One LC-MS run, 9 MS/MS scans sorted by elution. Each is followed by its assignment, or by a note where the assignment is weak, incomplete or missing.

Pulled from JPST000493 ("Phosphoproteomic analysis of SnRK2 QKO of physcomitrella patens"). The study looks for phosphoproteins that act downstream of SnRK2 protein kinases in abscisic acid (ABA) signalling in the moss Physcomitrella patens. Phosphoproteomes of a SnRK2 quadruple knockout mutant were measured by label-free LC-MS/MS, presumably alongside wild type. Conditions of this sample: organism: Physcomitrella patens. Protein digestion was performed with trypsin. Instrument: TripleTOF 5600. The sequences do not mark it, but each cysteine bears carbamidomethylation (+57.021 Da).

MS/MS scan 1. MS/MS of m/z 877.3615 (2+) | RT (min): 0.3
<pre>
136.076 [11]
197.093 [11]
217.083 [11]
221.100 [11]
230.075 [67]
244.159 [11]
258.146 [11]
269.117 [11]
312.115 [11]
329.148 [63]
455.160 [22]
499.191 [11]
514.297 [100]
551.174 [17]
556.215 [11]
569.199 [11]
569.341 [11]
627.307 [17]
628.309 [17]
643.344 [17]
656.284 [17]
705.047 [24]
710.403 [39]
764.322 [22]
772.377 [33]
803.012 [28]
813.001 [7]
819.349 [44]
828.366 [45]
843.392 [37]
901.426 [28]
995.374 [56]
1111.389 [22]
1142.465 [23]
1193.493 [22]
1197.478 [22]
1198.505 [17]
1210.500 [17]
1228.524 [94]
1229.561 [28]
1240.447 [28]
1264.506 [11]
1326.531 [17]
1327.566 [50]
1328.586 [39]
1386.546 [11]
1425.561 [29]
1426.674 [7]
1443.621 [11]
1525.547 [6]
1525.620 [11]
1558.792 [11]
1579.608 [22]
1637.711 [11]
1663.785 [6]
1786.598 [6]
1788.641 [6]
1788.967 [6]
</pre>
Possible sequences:
1) NDVVES[+79.9663]EEEEPEIR, probability 0.99
Peak identities:
<pre>
136.076 [11] "none"
197.093 [11] "none"
217.083 [11] "none"
221.100 [11] "none"
230.075 [67] "b2"
244.159 [11] "none"
258.146 [11] "none"
269.117 [11] "none"
312.115 [11] "b3-NH3"
329.148 [63] "b3"
455.160 [22] "none"
499.191 [11] "none"
514.297 [100] "y4"
551.174 [17] "none"
556.215 [11] "none"
569.199 [11] "none"
569.341 [11] "none"
627.307 [17] "none"
628.309 [17] "none"
643.344 [17] "y5"
656.284 [17] "none"
705.047 [24] "none"
710.403 [39] "none"
764.322 [22] "none"
772.377 [33] "y6"
803.012 [28] "none"
813.001 [7] "none"
819.349 [44] "none"
828.366 [45] "parent-H3PO4++"
843.392 [37] "none"
901.426 [28] "y7"
995.374 [56] "none"
1111.389 [22] "b9"
1142.465 [23] "b10-H3PO4"
1193.493 [22] "none"
1197.478 [22] "y9"
1198.505 [17] "none"
1210.500 [17] "none"
1228.524 [94] "y10-H3PO4"
1229.561 [28] "none"
1240.447 [28] "b10"
1264.506 [11] "none"
1326.531 [17] "y10"
1327.566 [50] "none"
1328.586 [39] "none"
1386.546 [11] "none"
1425.561 [29] "y11"
1426.674 [7] "y12-H3PO4"
1443.621 [11] "none"
1525.547 [6] "none"
1525.620 [11] "none"
1558.792 [11] "none"
1579.608 [22] "b13"
1637.711 [11] "none"
1663.785 [6] "none"
1786.598 [6] "none"
1788.641 [6] "none"
1788.967 [6] "none"
</pre>

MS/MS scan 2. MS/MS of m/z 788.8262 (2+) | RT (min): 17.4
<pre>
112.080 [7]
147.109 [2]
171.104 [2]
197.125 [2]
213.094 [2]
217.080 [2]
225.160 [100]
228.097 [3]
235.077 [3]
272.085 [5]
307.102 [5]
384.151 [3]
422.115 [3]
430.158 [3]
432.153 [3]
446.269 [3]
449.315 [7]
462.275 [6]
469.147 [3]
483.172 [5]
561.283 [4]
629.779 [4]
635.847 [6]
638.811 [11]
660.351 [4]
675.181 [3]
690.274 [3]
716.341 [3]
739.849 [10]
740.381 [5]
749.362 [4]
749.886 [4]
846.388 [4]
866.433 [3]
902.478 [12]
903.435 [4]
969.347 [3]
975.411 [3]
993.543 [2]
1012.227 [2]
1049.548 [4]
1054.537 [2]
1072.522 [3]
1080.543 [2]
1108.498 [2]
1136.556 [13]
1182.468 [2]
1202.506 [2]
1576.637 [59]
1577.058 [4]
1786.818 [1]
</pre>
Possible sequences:
1) SDS[+79.9663]ASM[+15.9949]IEVDDAIK, probability 0.70
2) S[+79.9663]DSASM[+15.9949]IEVDDAIK, probability 0.25
Same sequence; the site is what is uncertain.
Peak identities (best match):
<pre>
112.080 [7] "none"
147.109 [2] "none"
171.104 [2] "none"
197.125 [2] "none"
213.094 [2] "none"
217.080 [2] "none"
225.160 [100] "none"
228.097 [3] "none"
235.077 [3] "none"
272.085 [5] "b3-H3PO4"
307.102 [5] "none"
384.151 [3] "none"
422.115 [3] "none"
430.158 [3] "b5-H3PO4"
432.153 [3] "none"
446.269 [3] "y4"
449.315 [7] "none"
462.275 [6] "none"
469.147 [3] "none"
483.172 [5] "none"
561.283 [4] "y5"
629.779 [4] "none"
635.847 [6] "none"
638.811 [11] "y12-H3PO4++"
660.351 [4] "y6"
675.181 [3] "b6"
690.274 [3] "b7-H3PO4"
716.341 [3] "none"
739.849 [10] "parent-H3PO4++"
740.381 [5] "none"
749.362 [4] "none"
749.886 [4] "none"
846.388 [4] "none"
866.433 [3] "none"
902.478 [12] "y8"
903.435 [4] "none"
969.347 [3] "none"
975.411 [3] "none"
993.543 [2] "none"
1012.227 [2] "none"
1049.548 [4] "none"
1054.537 [2] "none"
1072.522 [3] "none"
1080.543 [2] "none"
1108.498 [2] "none"
1136.556 [13] "y10"
1182.468 [2] "none"
1202.506 [2] "none"
1576.637 [59] "parent"
1577.058 [4] "none"
1786.818 [1] "none"
</pre>

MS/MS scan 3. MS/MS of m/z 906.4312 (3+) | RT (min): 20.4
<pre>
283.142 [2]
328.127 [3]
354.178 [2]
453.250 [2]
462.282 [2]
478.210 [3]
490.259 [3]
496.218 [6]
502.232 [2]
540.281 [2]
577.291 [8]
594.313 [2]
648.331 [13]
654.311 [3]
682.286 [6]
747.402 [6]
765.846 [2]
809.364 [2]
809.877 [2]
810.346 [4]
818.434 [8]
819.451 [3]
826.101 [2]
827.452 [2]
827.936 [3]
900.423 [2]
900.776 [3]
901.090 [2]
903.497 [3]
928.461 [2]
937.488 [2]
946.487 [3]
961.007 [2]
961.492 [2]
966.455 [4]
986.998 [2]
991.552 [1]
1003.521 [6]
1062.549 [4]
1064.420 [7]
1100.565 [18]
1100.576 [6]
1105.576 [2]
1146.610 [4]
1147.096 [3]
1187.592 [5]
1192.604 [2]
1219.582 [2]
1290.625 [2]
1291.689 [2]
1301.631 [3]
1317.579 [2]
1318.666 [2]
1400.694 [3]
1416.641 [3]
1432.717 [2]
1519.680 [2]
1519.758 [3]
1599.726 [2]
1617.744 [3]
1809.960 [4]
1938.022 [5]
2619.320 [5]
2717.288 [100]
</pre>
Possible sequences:
1) S[+79.9663]GSGGPAWQRPGVVNSPGQAVASGSQAK, probability 0.55
2) SGS[+79.9663]GGPAWQRPGVVNSPGQAVASGSQAK, probability 0.45
Same sequence; the site is what is uncertain.
Peak identities (best match):
<pre>
283.142 [2] "internal PGQ"
328.127 [3] "b5-H3PO4"
354.178 [2] "internal PGQA"
453.250 [2] "none"
462.282 [2] "none"
478.210 [3] "none"
490.259 [3] "y5"
496.218 [6] "b7-H3PO4"
502.232 [2] "none"
540.281 [2] "none"
577.291 [8] "y6"
594.313 [2] "y13++"
648.331 [13] "y7"
654.311 [3] "none"
682.286 [6] "b8-H3PO4"
747.402 [6] "y8"
765.846 [2] "b15++"
809.364 [2] "b16++"
809.877 [2] "none"
810.346 [4] "b9-H3PO4"
818.434 [8] "y9"
819.451 [3] "none"
826.101 [2] "none"
827.452 [2] "none"
827.936 [3] "none"
900.423 [2] "parent-H2O+++"
900.776 [3] "none"
901.090 [2] "none"
903.497 [3] "none"
928.461 [2] "none"
937.488 [2] "none"
946.487 [3] "y10"
961.007 [2] "y20-NH3++"
961.492 [2] "none"
966.455 [4] "b10-H3PO4"
986.998 [2] "none"
991.552 [1] "none"
1003.521 [6] "y11"
1062.549 [4] "y21++"
1064.420 [7] "b10"
1100.565 [18] "y12"
1100.576 [6] "none"
1105.576 [2] "none"
1146.610 [4] "y23++"
1147.096 [3] "none"
1187.592 [5] "y13"
1192.604 [2] "none"
1219.582 [2] "b13-H3PO4"
1290.625 [2] "none"
1291.689 [2] "none"
1301.631 [3] "y14"
1317.579 [2] "b13"
1318.666 [2] "b14-H3PO4"
1400.694 [3] "y15"
1416.641 [3] "b14"
1432.717 [2] "b15-H3PO4"
1519.680 [2] "none"
1519.758 [3] "b16-H3PO4"
1599.726 [2] "b16-H2O"
1617.744 [3] "b16"
1809.960 [4] "y19"
1938.022 [5] "y20"
2619.320 [5] "none"
2717.288 [100] "parent"
</pre>

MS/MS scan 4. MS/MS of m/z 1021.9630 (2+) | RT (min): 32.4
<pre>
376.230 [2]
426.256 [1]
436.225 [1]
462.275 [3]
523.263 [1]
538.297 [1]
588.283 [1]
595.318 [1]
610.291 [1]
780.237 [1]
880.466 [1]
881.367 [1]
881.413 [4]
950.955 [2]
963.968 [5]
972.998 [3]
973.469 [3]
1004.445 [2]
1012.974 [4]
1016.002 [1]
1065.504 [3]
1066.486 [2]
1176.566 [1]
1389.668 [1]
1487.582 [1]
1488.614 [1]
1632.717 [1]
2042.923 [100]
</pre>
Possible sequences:
1) GLGLAGSGPTS[+79.9663]PSPSSSSFGGR, probability 0.40
2) GLGLAGS[+79.9663]GPTSPSPSSSSFGGR, probability 0.10
3) GLGLAGSGPT[+79.9663]SPSPSSSSFGGR, probability 0.05
Same sequence; the site is what is uncertain.
Peak identities (best match):
<pre>
376.230 [2] "none"
426.256 [1] "none"
436.225 [1] "y4"
462.275 [3] "none"
523.263 [1] "y5"
538.297 [1] "b7-H2O"
588.283 [1] "none"
595.318 [1] "b8-H2O"
610.291 [1] "y6"
780.237 [1] "none"
880.466 [1] "b11-H3PO4"
881.367 [1] "none"
881.413 [4] "y9"
950.955 [2] "none"
963.968 [5] "none"
972.998 [3] "none"
973.469 [3] "none"
1004.445 [2] "none"
1012.974 [4] "parent-H2O++"
1016.002 [1] "none"
1065.504 [3] "y11"
1066.486 [2] "none"
1176.566 [1] "none"
1389.668 [1] "none"
1487.582 [1] "none"
1488.614 [1] "none"
1632.717 [1] "none"
2042.923 [100] "parent"
</pre>

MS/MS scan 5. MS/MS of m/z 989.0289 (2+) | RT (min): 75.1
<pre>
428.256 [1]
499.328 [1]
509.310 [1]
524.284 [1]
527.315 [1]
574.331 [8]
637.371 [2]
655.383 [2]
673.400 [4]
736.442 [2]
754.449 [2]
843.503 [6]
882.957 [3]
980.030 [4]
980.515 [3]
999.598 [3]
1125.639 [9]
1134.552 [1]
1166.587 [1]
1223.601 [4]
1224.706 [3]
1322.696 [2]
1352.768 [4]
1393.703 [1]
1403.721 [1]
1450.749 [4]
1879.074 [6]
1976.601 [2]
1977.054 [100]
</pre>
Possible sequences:
1) LVGTGVGAVGS[+79.9663]GVGLVGSGVVR, probability 0.99
Peak identities:
<pre>
428.256 [1] "b5"
499.328 [1] "a6"
509.310 [1] "b6-H2O"
524.284 [1] "none"
527.315 [1] "b6"
574.331 [8] "y6"
637.371 [2] "b8-H2O"
655.383 [2] "b8"
673.400 [4] "y7"
736.442 [2] "b9-H2O"
754.449 [2] "b9"
843.503 [6] "y9"
882.957 [3] "y20++"
980.030 [4] "parent-H2O++"
980.515 [3] "parent-NH3++"
999.598 [3] "y11"
1125.639 [9] "y13-H3PO4"
1134.552 [1] "b13"
1166.587 [1] "y12"
1223.601 [4] "y13"
1224.706 [3] "y14-H3PO4"
1322.696 [2] "y14"
1352.768 [4] "y16-H3PO4"
1393.703 [1] "y15"
1403.721 [1] "b16"
1450.749 [4] "y16"
1879.074 [6] "none"
1976.601 [2] "none"
1977.054 [100] "parent"
</pre>

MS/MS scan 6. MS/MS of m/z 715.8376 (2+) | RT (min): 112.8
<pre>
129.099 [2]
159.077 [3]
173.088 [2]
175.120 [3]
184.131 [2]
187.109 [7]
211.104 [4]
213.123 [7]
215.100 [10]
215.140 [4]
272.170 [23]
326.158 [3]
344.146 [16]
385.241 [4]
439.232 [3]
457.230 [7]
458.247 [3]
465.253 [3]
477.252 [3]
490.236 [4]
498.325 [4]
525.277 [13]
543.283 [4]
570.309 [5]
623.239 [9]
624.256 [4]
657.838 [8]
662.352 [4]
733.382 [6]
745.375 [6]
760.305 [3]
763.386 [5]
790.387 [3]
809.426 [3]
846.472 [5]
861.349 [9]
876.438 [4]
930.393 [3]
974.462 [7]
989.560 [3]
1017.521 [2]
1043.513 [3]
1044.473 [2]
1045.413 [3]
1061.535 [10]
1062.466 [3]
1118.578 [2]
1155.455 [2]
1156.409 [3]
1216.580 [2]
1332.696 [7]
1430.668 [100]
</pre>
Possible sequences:
1) DVEIITHPSS[+79.9663]PR, probability 0.85
2) DVEIITHPS[+79.9663]SPR, probability 0.10
Same sequence; the site is what is uncertain.
Peak identities (best match):
<pre>
129.099 [2] "none"
159.077 [3] "none"
173.088 [2] "none"
175.120 [3] "y1"
184.131 [2] "none"
187.109 [7] "a2"
211.104 [4] "none"
213.123 [7] "none"
215.100 [10] "b2"
215.140 [4] "none"
272.170 [23] "y2"
326.158 [3] "none"
344.146 [16] "b3"
385.241 [4] "none"
439.232 [3] "none"
457.230 [7] "b4"
458.247 [3] "none"
465.253 [3] "none"
477.252 [3] "none"
490.236 [4] "none"
498.325 [4] "none"
525.277 [13] "y5-H3PO4"
543.283 [4] "none"
570.309 [5] "b5"
623.239 [9] "none"
624.256 [4] "none"
657.838 [8] "none"
662.352 [4] "none"
733.382 [6] "none"
745.375 [6] "none"
760.305 [3] "y6"
763.386 [5] "y7-H3PO4"
790.387 [3] "none"
809.426 [3] "none"
846.472 [5] "none"
861.349 [9] "y7"
876.438 [4] "none"
930.393 [3] "none"
974.462 [7] "y8"
989.560 [3] "y9-H3PO4"
1017.521 [2] "none"
1043.513 [3] "none"
1044.473 [2] "none"
1045.413 [3] "none"
1061.535 [10] "b10-H3PO4"
1062.466 [3] "none"
1118.578 [2] "y10-H3PO4"
1155.455 [2] "none"
1156.409 [3] "none"
1216.580 [2] "y10"
1332.696 [7] "none"
1430.668 [100] "parent"
</pre>

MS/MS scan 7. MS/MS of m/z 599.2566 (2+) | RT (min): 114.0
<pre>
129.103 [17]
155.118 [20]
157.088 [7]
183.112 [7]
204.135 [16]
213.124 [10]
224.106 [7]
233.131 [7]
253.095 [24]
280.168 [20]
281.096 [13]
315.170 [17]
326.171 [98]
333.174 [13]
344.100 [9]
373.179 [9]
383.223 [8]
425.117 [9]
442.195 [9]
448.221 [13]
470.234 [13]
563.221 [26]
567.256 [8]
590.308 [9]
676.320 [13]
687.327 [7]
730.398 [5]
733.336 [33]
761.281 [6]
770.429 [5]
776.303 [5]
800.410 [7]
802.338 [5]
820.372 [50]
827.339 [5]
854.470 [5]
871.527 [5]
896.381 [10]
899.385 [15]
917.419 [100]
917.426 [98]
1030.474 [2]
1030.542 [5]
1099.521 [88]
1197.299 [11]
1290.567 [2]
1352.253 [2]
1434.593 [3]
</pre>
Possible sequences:
1) S[+79.9663]LPSGLDDEGK, probability 0.99
Peak identities:
<pre>
129.103 [17] "y1-H2O"
155.118 [20] "none"
157.088 [7] "none"
183.112 [7] "b2-H3PO4"
204.135 [16] "y2"
213.124 [10] "none"
224.106 [7] "none"
233.131 [7] "none"
253.095 [24] "a2"
280.168 [20] "b3-H3PO4"
281.096 [13] "none"
315.170 [17] "y3-H2O"
326.171 [98] "none"
333.174 [13] "y3"
344.100 [9] "none"
373.179 [9] "none"
383.223 [8] "none"
425.117 [9] "none"
442.195 [9] "none"
448.221 [13] "none"
470.234 [13] "none"
563.221 [26] "y5"
567.256 [8] "none"
590.308 [9] "none"
676.320 [13] "y6"
687.327 [7] "none"
730.398 [5] "none"
733.336 [33] "y7"
761.281 [6] "none"
770.429 [5] "none"
776.303 [5] "none"
800.410 [7] "none"
802.338 [5] "none"
820.372 [50] "y8"
827.339 [5] "none"
854.470 [5] "none"
871.527 [5] "none"
896.381 [10] "none"
899.385 [15] "none"
917.419 [100] "y9"
917.426 [98] "none"
1030.474 [2] "none"
1030.542 [5] "none"
1099.521 [88] "none"
1197.299 [11] "none"
1290.567 [2] "none"
1352.253 [2] "none"
1434.593 [3] "none"
</pre>

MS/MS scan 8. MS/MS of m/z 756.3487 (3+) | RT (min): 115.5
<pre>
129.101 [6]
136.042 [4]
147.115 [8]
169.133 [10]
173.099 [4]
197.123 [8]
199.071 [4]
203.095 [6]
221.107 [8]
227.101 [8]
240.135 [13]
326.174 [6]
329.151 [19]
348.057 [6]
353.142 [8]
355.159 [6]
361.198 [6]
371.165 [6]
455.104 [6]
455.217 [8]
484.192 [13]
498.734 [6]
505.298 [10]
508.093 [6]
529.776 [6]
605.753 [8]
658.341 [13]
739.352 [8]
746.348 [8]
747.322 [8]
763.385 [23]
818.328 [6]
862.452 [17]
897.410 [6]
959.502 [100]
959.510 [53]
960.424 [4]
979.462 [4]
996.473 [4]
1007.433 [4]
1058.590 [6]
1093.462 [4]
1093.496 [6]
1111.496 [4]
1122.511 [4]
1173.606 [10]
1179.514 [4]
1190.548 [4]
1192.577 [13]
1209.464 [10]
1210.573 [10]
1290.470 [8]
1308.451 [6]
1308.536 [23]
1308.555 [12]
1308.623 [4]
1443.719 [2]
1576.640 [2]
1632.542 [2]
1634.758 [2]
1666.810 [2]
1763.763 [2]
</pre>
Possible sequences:
1) EKPEQES[+79.9663]SVDVPVEEGTTVK, probability 0.55
2) EKPEQESS[+79.9663]VDVPVEEGTTVK, probability 0.35
Same sequence; the site is what is uncertain.
Peak identities (best match):
<pre>
129.101 [6] "y1-H2O"
136.042 [4] "none"
147.115 [8] "y1"
169.133 [10] "none"
173.099 [4] "none"
197.123 [8] "none"
199.071 [4] "none"
203.095 [6] "none"
221.107 [8] "none"
227.101 [8] "internal PE"
240.135 [13] "b2-H2O"
326.174 [6] "internal PVE"
329.151 [19] "none"
348.057 [6] "none"
353.142 [8] "none"
355.159 [6] "internal PEQ"
361.198 [6] "none"
371.165 [6] "none"
455.104 [6] "none"
455.217 [8] "internal PVEE"
484.192 [13] "none"
498.734 [6] "b9-H3PO4++"
505.298 [10] "y5"
508.093 [6] "none"
529.776 [6] "none"
605.753 [8] "none"
658.341 [13] "none"
739.352 [8] "none"
746.348 [8] "y7-NH3"
747.322 [8] "none"
763.385 [23] "y7"
818.328 [6] "none"
862.452 [17] "y8"
897.410 [6] "b8-H3PO4"
959.502 [100] "y9"
959.510 [53] "none"
960.424 [4] "none"
979.462 [4] "none"
996.473 [4] "b9-H3PO4"
1007.433 [4] "none"
1058.590 [6] "y10"
1093.462 [4] "none"
1093.496 [6] "none"
1111.496 [4] "b10-H3PO4"
1122.511 [4] "none"
1173.606 [10] "y11"
1179.514 [4] "none"
1190.548 [4] "none"
1192.577 [13] "none"
1209.464 [10] "b10"
1210.573 [10] "b11-H3PO4"
1290.470 [8] "none"
1308.451 [6] "none"
1308.536 [23] "b11"
1308.555 [12] "none"
1308.623 [4] "none"
1443.719 [2] "none"
1576.640 [2] "none"
1632.542 [2] "none"
1634.758 [2] "none"
1666.810 [2] "none"
1763.763 [2] "none"
</pre>

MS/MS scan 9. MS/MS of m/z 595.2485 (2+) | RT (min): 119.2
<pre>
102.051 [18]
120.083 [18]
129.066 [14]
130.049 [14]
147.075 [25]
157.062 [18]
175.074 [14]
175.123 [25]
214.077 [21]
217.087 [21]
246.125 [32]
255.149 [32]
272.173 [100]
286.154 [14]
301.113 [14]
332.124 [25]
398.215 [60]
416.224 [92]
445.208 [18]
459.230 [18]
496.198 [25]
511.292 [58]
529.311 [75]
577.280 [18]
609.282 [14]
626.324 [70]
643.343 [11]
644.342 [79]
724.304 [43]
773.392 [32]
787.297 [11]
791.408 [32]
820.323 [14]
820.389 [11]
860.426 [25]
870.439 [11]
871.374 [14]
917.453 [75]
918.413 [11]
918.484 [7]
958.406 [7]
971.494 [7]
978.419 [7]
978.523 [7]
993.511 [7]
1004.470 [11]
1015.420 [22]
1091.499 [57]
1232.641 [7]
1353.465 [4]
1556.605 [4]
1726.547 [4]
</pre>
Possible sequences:
1) SSGSFDLGS[+79.9663]PR, probability 0.99
Peak identities:
<pre>
102.051 [18] "none"
120.083 [18] "F immonium"
129.066 [14] "none"
130.049 [14] "none"
147.075 [25] "a2"
157.062 [18] "b2-H2O"
175.074 [14] "b2"
175.123 [25] "none"
214.077 [21] "none"
217.087 [21] "none"
246.125 [32] "none"
255.149 [32] "y2-NH3"
272.173 [100] "y2"
286.154 [14] "none"
301.113 [14] "b4-H2O"
332.124 [25] "none"
398.215 [60] "y4-H3PO4"
416.224 [92] "none"
445.208 [18] "none"
459.230 [18] "y9-H3PO4++"
496.198 [25] "y4"
511.292 [58] "y5-H3PO4"
529.311 [75] "none"
577.280 [18] "none"
609.282 [14] "y5"
626.324 [70] "y6-H3PO4"
643.343 [11] "none"
644.342 [79] "none"
724.304 [43] "y6"
773.392 [32] "y7-H3PO4"
787.297 [11] "none"
791.408 [32] "none"
820.323 [14] "none"
820.389 [11] "none"
860.426 [25] "y8-H3PO4"
870.439 [11] "none"
871.374 [14] "y7"
917.453 [75] "y9-H3PO4"
918.413 [11] "none"
918.484 [7] "none"
958.406 [7] "y8"
971.494 [7] "none"
978.419 [7] "none"
978.523 [7] "none"
993.511 [7] "none"
1004.470 [11] "y10-H3PO4"
1015.420 [22] "y9"
1091.499 [57] "none"
1232.641 [7] "none"
1353.465 [4] "none"
1556.605 [4] "none"
1726.547 [4] "none"
</pre>